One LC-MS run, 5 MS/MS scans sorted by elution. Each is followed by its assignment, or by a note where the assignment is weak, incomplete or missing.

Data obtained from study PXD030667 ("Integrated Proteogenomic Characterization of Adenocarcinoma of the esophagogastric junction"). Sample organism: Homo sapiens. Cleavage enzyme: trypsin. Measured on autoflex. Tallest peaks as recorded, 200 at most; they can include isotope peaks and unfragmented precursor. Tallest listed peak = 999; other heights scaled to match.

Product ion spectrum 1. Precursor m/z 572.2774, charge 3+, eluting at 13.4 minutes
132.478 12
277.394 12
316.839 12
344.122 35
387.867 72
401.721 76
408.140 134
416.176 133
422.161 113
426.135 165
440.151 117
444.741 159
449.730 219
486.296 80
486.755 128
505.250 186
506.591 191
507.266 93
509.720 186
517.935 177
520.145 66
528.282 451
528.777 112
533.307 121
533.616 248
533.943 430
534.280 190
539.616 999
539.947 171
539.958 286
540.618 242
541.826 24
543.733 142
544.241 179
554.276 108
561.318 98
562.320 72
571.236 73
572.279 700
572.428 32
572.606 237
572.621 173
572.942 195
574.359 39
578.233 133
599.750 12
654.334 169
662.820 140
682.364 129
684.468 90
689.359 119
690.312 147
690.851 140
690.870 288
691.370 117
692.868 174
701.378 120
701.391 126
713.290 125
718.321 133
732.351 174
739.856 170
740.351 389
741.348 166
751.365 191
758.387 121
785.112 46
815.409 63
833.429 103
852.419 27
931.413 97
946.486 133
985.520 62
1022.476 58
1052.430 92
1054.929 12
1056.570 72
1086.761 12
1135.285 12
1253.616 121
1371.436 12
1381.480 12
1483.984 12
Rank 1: VHGPGIQS(ph)GTTNKPNK
P(correct): 95%
Modifications: phosphorylation on S8; Molecular formula: C69H116N23O26P
Matched peaks: y7++ = 401.721, y4+ = 486.296, y10-H3PO4++ = 528.777, precursor-H3PO4+++ = 539.616, precursor-H3PO4+++ isotope = 539.947, b6+ = 561.318, b6+ isotope = 562.320, precursor+++ = 572.279, y12++ = 662.820, b7+ = 689.359, y14-H3PO4++ = 690.870, y14-H3PO4++ isotope = 691.370, y6+ = 701.391, y14++ = 739.856, b8-H3PO4+ = 758.387, b9-H3PO4+ = 815.409

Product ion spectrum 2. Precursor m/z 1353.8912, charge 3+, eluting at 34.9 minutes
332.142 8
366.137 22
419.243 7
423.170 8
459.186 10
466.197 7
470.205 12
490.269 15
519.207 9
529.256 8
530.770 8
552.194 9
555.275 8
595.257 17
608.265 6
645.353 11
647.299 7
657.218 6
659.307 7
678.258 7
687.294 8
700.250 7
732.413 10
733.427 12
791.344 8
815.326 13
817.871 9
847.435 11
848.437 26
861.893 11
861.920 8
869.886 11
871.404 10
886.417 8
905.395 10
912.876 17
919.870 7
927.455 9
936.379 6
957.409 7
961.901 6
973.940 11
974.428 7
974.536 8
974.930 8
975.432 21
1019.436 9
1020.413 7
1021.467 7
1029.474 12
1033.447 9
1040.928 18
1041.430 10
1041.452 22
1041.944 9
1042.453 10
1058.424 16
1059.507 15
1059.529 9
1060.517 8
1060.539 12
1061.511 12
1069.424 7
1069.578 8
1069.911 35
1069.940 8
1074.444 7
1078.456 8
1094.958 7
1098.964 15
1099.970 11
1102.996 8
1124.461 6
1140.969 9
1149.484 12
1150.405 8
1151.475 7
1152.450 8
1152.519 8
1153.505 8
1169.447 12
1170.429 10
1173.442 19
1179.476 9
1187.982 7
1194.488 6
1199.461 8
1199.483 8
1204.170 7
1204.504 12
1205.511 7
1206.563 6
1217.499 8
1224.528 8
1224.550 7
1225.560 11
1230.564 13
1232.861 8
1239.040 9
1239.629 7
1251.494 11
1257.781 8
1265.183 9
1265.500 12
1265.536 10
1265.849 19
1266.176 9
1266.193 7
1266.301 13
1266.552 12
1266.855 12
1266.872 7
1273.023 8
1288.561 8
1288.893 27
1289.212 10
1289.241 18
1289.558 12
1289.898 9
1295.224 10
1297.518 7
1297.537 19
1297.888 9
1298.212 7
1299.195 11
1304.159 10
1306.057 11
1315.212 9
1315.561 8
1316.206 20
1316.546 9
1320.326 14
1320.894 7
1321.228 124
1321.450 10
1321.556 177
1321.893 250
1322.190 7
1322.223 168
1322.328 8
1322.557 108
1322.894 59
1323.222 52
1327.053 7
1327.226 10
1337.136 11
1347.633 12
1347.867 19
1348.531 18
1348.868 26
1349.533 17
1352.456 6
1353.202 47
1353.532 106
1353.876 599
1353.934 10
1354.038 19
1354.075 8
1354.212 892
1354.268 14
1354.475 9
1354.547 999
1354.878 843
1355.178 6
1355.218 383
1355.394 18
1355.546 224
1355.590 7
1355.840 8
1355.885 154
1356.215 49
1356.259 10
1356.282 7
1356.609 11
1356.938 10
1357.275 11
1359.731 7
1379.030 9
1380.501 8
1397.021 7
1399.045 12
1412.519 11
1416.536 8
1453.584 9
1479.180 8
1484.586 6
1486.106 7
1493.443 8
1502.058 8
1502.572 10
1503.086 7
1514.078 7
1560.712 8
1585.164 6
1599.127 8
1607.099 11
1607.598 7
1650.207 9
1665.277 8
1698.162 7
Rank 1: no reliable match

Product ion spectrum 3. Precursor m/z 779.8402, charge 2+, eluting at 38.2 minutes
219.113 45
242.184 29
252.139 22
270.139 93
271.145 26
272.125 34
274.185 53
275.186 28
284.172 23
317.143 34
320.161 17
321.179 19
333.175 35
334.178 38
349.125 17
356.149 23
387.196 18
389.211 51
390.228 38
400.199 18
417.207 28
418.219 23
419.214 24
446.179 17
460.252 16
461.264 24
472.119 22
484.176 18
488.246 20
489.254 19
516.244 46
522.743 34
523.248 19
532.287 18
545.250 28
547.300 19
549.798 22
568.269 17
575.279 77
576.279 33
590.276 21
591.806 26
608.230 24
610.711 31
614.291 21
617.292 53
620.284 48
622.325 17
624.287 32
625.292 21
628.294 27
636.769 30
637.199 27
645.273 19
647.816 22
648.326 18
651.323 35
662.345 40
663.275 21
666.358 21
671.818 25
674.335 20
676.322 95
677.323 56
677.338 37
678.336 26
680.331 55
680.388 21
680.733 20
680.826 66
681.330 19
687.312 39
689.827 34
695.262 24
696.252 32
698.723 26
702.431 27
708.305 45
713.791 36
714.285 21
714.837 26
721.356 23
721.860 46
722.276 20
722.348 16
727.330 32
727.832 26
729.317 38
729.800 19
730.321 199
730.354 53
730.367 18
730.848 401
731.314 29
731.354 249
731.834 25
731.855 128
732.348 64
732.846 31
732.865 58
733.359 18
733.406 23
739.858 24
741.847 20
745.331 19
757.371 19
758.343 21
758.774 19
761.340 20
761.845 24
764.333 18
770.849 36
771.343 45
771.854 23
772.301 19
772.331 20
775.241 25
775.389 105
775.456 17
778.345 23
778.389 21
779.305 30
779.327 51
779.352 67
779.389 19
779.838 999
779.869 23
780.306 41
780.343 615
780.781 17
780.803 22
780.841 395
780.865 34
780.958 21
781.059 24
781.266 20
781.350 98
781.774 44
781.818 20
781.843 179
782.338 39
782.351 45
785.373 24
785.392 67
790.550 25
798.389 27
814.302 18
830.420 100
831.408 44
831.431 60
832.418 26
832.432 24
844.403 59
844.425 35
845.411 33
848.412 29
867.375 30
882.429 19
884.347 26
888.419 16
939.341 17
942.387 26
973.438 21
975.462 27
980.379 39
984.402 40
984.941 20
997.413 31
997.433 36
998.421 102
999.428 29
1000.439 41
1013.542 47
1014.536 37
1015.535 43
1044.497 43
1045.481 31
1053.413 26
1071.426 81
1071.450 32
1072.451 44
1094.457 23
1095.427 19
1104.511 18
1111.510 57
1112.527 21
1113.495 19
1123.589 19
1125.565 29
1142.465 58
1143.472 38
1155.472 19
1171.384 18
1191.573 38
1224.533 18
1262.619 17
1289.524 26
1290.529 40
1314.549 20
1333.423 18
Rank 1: TPAFAES(ph)VTEGDVR
P(correct): 99%
Modifications: phosphorylation on S7; Molecular formula: C63H100N17O27P
Matched peaks: b3+ = 270.139, b3+ isotope = 271.145, y2+ = 274.185, y3+ = 389.211, b4+ = 417.207, a5+ = 460.252, b5+ = 488.246, PAFAE internal = 516.244, y10-H3PO4++ = 522.743, y10-H3PO4++ isotope = 523.248, y5+ = 575.279, y5+ isotope = 576.279, b6+ = 617.292, y11++ = 645.273, y6+ = 676.322, y6+ isotope = 677.323, y13-H3PO4++ = 680.331, y13-H3PO4++ isotope = 680.826, y13-H3PO4++ 2nd isotope = 681.330, y13++ = 729.317, precursor-H3PO4++ = 730.848, precursor-H3PO4++ isotope = 731.354, precursor-H3PO4++ 2nd isotope = 731.855, y7-H2O+ = 757.371, y7+ = 775.389, precursor++ = 779.838, precursor++ isotope = 780.343, precursor++ 2nd isotope = 780.841, b8-H3PO4+ = 785.373, y8-H3PO4+ = 844.403, y8-H3PO4+ isotope = 845.411, y8+ = 942.387, b9+ = 984.402, y10-H3PO4+ = 1044.497, y9-H2O+ = 1053.413, y9+ = 1071.426, b10-H2O+ = 1095.427, y10+ = 1142.465, y10+ isotope = 1143.472, y11+ = 1289.524, y11+ isotope = 1290.529

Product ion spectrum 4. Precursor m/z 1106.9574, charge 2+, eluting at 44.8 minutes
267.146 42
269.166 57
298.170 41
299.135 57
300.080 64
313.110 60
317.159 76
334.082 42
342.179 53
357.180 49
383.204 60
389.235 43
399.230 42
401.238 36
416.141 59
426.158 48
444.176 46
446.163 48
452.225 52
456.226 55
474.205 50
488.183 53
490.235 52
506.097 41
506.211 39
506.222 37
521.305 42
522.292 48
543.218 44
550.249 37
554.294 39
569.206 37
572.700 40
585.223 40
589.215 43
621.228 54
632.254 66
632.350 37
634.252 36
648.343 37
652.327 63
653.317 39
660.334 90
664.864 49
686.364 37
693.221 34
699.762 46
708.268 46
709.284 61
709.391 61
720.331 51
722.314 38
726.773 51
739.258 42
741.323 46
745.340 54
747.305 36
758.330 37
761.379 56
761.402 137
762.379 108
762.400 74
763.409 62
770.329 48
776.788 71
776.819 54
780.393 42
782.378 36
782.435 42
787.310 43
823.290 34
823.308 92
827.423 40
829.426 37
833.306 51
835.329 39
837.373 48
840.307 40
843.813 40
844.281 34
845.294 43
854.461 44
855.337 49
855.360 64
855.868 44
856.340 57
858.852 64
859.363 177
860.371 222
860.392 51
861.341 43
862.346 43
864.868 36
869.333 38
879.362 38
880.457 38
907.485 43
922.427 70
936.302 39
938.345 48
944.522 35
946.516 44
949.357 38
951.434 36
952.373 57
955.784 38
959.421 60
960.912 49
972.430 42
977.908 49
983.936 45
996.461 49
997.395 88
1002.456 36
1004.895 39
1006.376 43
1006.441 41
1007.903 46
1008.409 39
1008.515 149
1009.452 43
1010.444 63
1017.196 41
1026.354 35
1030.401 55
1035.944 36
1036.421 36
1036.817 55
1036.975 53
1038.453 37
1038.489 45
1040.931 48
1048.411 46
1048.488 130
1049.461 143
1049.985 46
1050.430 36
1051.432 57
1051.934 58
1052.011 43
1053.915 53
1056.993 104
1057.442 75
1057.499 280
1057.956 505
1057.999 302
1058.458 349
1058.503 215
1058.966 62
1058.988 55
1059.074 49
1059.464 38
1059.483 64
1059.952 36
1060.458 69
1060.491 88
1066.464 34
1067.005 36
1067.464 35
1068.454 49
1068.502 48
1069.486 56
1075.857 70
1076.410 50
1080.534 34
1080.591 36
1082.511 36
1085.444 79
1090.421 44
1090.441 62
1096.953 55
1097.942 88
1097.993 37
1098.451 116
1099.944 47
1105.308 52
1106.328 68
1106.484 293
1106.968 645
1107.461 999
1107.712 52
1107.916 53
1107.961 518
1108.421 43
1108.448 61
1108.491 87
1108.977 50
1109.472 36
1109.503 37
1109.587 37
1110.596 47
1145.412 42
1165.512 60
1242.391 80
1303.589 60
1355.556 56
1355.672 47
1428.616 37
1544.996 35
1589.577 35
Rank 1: TPLSFTNPLHS(ph)DDSDSDER
P(correct): 90%
Modifications: phosphorylation on S11; Molecular formula: C88H134N25O40P
Matched peaks: b4+ = 399.230, y4+ = 506.222, y10-H3PO4++ = 572.700, y6+ = 708.268, y12++ = 726.773, b7+ = 761.379, y7+ = 823.308, y15-H3PO4++ = 858.852, y8+ = 938.345, y17++ = 1007.903, y17++ isotope = 1008.409, precursor-H3PO4++ = 1057.956, precursor-H3PO4++ isotope = 1058.458, precursor-H3PO4++ 2nd isotope = 1058.966, precursor-H3PO4++ 3rd isotope = 1059.464, precursor-H2O++ = 1097.942, precursor-H2O++ isotope = 1098.451, y10+ = 1242.391

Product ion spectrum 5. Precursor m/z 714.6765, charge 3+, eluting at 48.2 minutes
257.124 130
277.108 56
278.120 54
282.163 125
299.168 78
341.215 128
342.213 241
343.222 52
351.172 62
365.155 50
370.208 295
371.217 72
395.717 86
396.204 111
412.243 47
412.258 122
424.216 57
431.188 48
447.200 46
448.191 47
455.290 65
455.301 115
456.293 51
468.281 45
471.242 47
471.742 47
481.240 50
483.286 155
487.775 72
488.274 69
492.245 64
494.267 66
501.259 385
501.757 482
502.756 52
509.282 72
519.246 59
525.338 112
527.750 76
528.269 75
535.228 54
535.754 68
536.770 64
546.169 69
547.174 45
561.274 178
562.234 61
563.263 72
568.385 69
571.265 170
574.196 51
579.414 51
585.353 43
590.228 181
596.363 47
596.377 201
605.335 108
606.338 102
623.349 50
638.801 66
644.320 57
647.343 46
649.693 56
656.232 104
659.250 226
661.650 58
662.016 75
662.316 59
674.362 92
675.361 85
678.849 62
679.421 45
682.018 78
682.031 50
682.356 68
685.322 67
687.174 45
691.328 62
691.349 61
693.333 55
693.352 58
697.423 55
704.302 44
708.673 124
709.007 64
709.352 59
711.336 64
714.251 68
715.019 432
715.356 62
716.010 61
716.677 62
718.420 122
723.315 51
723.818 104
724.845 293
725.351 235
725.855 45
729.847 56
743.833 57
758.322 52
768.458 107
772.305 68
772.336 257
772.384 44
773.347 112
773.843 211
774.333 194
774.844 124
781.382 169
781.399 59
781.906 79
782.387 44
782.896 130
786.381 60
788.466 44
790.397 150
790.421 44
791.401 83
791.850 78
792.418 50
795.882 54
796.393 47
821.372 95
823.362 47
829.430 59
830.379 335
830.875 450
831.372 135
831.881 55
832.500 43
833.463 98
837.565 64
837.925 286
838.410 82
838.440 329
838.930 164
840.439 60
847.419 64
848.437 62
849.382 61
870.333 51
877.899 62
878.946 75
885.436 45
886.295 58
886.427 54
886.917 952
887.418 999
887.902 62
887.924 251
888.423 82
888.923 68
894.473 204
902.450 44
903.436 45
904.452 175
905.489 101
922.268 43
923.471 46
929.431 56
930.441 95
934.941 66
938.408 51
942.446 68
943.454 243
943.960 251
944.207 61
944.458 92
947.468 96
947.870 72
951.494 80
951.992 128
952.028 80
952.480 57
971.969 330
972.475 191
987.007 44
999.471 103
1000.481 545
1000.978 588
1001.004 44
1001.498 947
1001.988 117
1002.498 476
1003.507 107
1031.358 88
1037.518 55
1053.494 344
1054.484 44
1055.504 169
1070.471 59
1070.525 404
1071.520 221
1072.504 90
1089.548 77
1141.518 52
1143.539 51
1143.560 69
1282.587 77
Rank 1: AAAAMAAAAGGGAGAARSLS(ph)RFR
P(correct): 30%
Other candidates: AAAAMAAAAGGGAGAARS(ph)LSRFR, probability 25%
Positional isomers that this scan does not fully resolve.
Matched peaks (first sequence): AAGG internal = 257.124, y8-H3PO4++ = 487.775, y8-H3PO4++ isotope = 488.274, y7-H2O++ = 492.245, y7++ = 501.259, y7++ isotope = 501.757, y8-NH3++ = 528.269, y8++ = 536.770, precursor-H3PO4+++ = 682.018, precursor-H3PO4+++ isotope = 682.356, y13++ = 693.333, precursor-H2O+++ = 708.673, precursor-H2O+++ isotope = 709.007, y19++ = 929.431, b13+ = 942.446, y21-H3PO4++ = 951.494, y21-H3PO4++ isotope = 951.992, y22-H3PO4++ = 987.007, b14+ = 999.471, y21++ = 1000.481, y21++ isotope = 1000.978, y7+ = 1001.498, y7+ isotope = 1002.498, y7+ 2nd isotope = 1003.507, y8-NH3+ = 1055.504, b15+ = 1070.525, precursor++ = 1071.520, b16+ = 1141.518, y9+ = 1143.560